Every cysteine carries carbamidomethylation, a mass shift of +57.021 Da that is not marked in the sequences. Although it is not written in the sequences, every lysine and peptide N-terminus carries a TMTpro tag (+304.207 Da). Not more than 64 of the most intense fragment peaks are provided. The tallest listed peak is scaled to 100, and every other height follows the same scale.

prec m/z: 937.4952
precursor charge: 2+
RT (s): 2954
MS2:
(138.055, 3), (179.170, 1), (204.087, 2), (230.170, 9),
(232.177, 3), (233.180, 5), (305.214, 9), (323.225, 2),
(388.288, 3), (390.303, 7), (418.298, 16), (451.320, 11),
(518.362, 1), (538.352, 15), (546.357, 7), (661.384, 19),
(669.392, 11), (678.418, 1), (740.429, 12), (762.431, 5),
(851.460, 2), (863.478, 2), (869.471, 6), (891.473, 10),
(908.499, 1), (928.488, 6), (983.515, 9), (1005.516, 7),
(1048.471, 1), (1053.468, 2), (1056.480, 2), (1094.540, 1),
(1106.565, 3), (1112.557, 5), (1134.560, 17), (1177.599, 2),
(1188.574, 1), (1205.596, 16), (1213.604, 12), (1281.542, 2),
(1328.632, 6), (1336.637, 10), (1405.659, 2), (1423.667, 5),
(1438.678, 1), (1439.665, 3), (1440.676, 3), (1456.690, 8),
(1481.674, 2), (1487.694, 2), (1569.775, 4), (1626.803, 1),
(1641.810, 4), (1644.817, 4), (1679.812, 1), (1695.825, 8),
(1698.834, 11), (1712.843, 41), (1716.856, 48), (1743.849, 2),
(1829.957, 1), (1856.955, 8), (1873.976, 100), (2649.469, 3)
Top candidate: LQDTENEAMSK (confidence 99%)
Cleavages seen: 10 of 10 | Residues whose order the peaks leave open: none
Assigned peaks: intact tag 305.214, a1 390.303, b1 418.298, y1 451.320, a2 518.362, y2 538.352, b2 546.357, b3 661.384, y3 669.392, y4 740.429, b4 762.431, y5-H2O 851.460, a5 863.478, y5 869.471, b5 891.473, p-H2O++ 928.488, y6 983.515, b6 1005.516, y7-H2O 1094.540, a7 1106.565, y7 1112.557, b7 1134.560, a8 1177.599, b8-NH3 1188.574, b8 1205.596, y8 1213.604, y9 1328.632, b9 1336.637, b10-H2O 1405.659, b10 1423.667, y10-H2O 1438.678, y10-NH3 1439.665, y10-NH3 isotope 1440.676, y10 1456.690, p 1873.976

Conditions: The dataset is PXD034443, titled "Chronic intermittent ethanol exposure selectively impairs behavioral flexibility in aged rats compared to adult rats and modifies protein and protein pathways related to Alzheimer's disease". Material from Rattus norvegicus was analysed. The sample: material: hippocampus; time: aged (70 weeks old at start); tmt mix: ethanol gavage and water gavage rats; fraction: 18. Digestion of the proteins employed trypsin. Tandem mass spectra were obtained on Q Exactive HF.